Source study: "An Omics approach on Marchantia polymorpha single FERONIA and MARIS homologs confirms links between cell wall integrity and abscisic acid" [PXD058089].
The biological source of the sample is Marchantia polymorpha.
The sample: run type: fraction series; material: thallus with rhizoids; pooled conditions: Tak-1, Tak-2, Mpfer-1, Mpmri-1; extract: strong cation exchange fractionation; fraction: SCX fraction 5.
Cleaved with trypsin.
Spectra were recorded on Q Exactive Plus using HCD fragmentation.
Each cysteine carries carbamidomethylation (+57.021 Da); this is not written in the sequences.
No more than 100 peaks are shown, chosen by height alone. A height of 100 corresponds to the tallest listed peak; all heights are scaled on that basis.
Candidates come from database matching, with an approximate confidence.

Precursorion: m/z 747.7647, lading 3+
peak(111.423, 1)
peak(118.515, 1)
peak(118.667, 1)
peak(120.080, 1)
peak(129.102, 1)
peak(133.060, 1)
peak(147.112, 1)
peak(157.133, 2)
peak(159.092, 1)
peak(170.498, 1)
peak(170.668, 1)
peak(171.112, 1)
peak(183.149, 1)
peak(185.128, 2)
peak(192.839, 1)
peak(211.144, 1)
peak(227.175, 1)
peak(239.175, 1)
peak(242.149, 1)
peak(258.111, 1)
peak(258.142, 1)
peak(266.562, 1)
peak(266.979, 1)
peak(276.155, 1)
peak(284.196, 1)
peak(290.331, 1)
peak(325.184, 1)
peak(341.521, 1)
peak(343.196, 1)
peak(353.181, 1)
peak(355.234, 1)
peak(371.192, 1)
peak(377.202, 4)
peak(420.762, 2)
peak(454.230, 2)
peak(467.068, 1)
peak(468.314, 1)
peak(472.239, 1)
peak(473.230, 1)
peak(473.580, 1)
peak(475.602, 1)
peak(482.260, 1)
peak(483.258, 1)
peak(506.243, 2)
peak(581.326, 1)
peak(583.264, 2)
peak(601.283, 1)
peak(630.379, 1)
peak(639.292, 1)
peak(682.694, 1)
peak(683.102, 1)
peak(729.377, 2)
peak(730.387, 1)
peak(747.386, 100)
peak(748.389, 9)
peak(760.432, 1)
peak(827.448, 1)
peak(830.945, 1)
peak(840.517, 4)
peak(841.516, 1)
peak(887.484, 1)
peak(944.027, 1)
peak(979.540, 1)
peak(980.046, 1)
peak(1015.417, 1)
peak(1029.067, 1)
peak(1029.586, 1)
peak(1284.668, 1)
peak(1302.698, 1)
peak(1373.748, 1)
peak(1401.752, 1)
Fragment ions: nothing assigned
Call: no reliable match